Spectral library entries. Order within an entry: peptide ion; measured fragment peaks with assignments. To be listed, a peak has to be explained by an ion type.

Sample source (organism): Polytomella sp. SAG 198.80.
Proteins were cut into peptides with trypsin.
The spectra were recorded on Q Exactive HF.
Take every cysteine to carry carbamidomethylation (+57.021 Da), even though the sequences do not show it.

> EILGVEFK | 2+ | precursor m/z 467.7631
579.309/100 "y5";
692.392/62 "y6";
405.210/30 "y3-H2O";
294.179/28 "y2";
215.137/28 "a2";
522.290/13 "y4";
423.221/12 "y3";
286.138/10 "GVE internal";
147.112/7 "y1";
338.208/6 "b3-H2O";
120.080/6 "immonium F";
399.222/5 "LGVE internal";
243.132/4 "b2";
157.096/4 "GV internal";
433.206/4 "GVEF internal";
130.086/3 "y1-NH3";
225.121/3 "b2-H2O";
270.180/3 "LGV internal"
Conf.: confident, 99%